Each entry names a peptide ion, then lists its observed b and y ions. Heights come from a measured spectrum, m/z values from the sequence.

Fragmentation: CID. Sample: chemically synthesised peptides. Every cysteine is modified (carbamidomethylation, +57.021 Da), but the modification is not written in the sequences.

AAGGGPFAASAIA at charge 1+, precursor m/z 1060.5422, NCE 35
558.267  4 <b7>, 629.304  8 <b8>, 700.341  11 <b9>, 747.404  3 <y8>, 787.373  8 <b10>, 858.410  32 <b11>, 918.468  7 <y11>, 971.495  100 <b12>

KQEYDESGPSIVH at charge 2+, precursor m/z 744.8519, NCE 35
255.145  12 <y2>, 257.161  2 <b2>, 368.229  6 <y3>, 386.203  5 <b3>, 397.172  2 <b6^2>, 413.209  1 <y8^2>, 455.261  4 <y4>, 469.199  1 <b8^2>,
517.725  4 <b9^2>, 549.267  5 <b4>, 552.314  21 <y5>, 561.241  2 <b10^2>, 609.336  30 <y6>, 616.775  2 <y11^2>, 617.783  7 <b11^2>, 664.294  31 <b5>,
667.317  9 <b12^2>, 680.804  15 <y12^2>, 696.367  38 <y7>, 793.336  12 <b6>, 825.410  32 <y8>, 880.368  11 <b7>, 937.390  9 <b8>, 940.437  23 <y9>,
1034.443  6 <b9>, 1103.500  35 <y10>, 1121.475  8 <b10>, 1232.543  36 <y11>, 1234.559  45 <b11>, 1333.627  100 <b12>, 1360.602  11 <y12>

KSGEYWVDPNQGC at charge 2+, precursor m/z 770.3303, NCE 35
236.070  4 <y2>, 364.129  4 <y3>, 402.198  3 <b4>, 478.171  3 <y4>, 565.262  16 <b5>, 575.224  72 <y5>, 652.799  8 <b11^2>, 681.310  11 <b12^2>,
690.251  91 <y6>, 751.341  20 <b6>, 789.320  11 <y7>, 850.409  100 <b7>, 965.436  78 <b8>, 975.399  19 <y8>, 1062.489  1 <b9>, 1138.462  7 <y9>,
1176.532  8 <b10>, 1304.591  19 <b11>, 1361.612  8 <b12>

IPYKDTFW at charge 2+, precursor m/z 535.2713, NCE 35
205.097  14 <y1>, 211.144  2 <b2>, 352.166  2 <y2>, 430.203  2 <y6^2>, 433.226  4 <b7^2>, 478.729  100 <y7^2>, 696.335  3 <y5>, 718.377  2 <b6>,
859.398  13 <y6>, 865.445  24 <b7>, 956.451  13 <y7>

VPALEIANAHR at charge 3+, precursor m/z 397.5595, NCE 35
197.128  10 <b2>, 249.133  6 <y4^2>, 284.651  6 <y5^2>, 312.178  6 <y2>, 341.193  6 <y6^2>, 383.215  10 <y3>, 405.714  6 <y7^2>, 462.257  16 <y8^2>,
497.258  74 <y4>, 510.292  6 <b5>, 546.301  100 <y10^2>, 568.295  6 <y5>, 623.376  13 <b6>

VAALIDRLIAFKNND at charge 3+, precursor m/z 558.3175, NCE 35
171.113  5 <b2>, 242.150  7 <b3>, 319.151  2 <y5^2>, 354.669  7 <y6^2>, 355.234  11 <b4>, 362.131  2 <y3>, 370.227  8 <b7^2>, 411.211  12 <y7^2>,
426.769  28 <b8^2>, 467.753  8 <y8^2>, 468.318  21 <b5>, 483.311  74 <b9^2>, 490.226  17 <y4>, 518.829  43 <b10^2>, 545.804  14 <y9^2>, 583.345  3 <b6>,
592.364  6 <b11^2>, 603.317  13 <y10^2>, 637.294  23 <y5>, 656.411  2 <b12^2>, 659.859  51 <y11^2>, 708.331  62 <y6>, 713.432  8 <b13^2>, 716.401  25 <y12^2>,
739.446  7 <b7>, 751.920  100 <y13^2>, 770.454  7 <b14^2>, 787.438  13 <y14^2>, 821.415  6 <y7>, 852.530  27 <b8>, 934.499  2 <y8>, 965.614  3 <b9>,
1036.651  2 <b10>

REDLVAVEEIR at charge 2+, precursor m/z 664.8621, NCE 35
286.151  7 <b2>, 288.203  86 <y2>, 307.169  1 <b5^2>, 358.701  2 <y6^2>, 392.222  2 <b7^2>, 401.178  78 <b3>, 417.246  23 <y3>, 456.743  100 <b8^2>,
514.262  5 <b4>, 521.264  2 <b9^2>, 546.288  9 <y4>, 577.806  8 <b10^2>, 586.812  6 <y10^2>, 613.330  23 <b5>, 645.357  7 <y5>, 684.367  10 <b6>,
716.394  15 <y6>, 783.436  43 <b7>, 815.462  15 <y7>, 912.479  28 <b8>, 928.546  87 <y8>, 1041.521  98 <b9>, 1043.573  16 <y9>, 1154.605  13 <b10>,
1172.616  13 <y10>

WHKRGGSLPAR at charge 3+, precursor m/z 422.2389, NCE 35
172.108  2 <y3^2>, 175.119  5 <y1>, 304.674  1 <b4^2>, 324.146  32 <b2>, 333.185  1 <b5^2>, 343.209  19 <y3>, 361.696  4 <b6^2>, 405.212  15 <b7^2>,
407.238  67 <y8^2>, 452.240  3 <b3>, 456.293  3 <y4>, 461.754  24 <b8^2>, 471.286  100 <y9^2>, 510.280  4 <b9^2>, 539.815  60 <y10^2>, 543.325  5 <y5>,
545.799  17 <b10^2>, 600.346  2 <y6>, 657.368  4 <y7>

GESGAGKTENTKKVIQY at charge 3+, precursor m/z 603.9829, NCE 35
182.081  2 <y1>, 187.071  5 <b2>, 274.103  3 <b3>, 310.140  3 <y2>, 402.162  2 <b5>, 423.224  2 <y3>, 440.269  2 <y7^2>, 497.290  6 <y8^2>,
522.292  4 <y4>, 561.811  1 <y9^2>, 580.781  2 <b12^2>, 587.278  2 <b7>, 612.335  3 <y10^2>, 644.828  2 <b13^2>, 650.387  7 <y5>, 676.383  3 <y11^2>,
688.326  1 <b8>, 694.362  7 <b14^2>, 704.893  19 <y12^2>, 740.412  14 <y13^2>, 750.904  26 <b15^2>, 768.923  34 <y14^2>, 778.482  3 <y6>, 812.439  100 <y15^2>,
814.934  37 <b16^2>, 817.369  7 <b9>, 879.530  1 <y7>, 931.412  1 <b10>

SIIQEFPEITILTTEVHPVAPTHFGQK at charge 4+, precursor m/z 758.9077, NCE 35
314.207  5 <b3>, 442.266  3 <b4>, 443.233  2 <y8^2>, 479.261  2 <y4>, 541.293  3 <y10^2>, 550.286  2 <y15^3>, 571.309  18 <b5>, 587.981  5 <y16^3>,
609.823  5 <y11^2>, 616.320  2 <y5>, 625.676  8 <y17^3>, 659.357  25 <y12^2>, 697.053  4 <y19^3>, 717.368  2 <y6>, 718.377  14 <b6>, 723.878  15 <y13^2>,
774.402  32 <y14^2>, 814.421  4 <y7>, 815.430  5 <b7>, 821.441  79 <y22^3>, 824.926  92 <y15^2>, 864.455  20 <y23^3>, 881.468  100 <y16^2>, 885.458  3 <y8>,
901.146  23 <b24^3>, 907.141  27 <y24^3>, 920.153  1 <b25^3>, 938.010  8 <y17^2>, 944.472  7 <b8>, 944.836  34 <y25^3>, 976.522  1 <b17^2>, 982.531  2 <y26^3>,
988.534  21 <y18^2>, 1025.049  4 <b18^2>, 1045.076  3 <y19^2>, 1057.556  5 <b9>, 1074.583  1 <b19^2>, 1081.579  6 <y10>, 1109.597  3 <y20^2>, 1158.604  12 <b10>,
1231.658  4 <y22^2>, 1271.688  2 <b11>, 1296.179  2 <y23^2>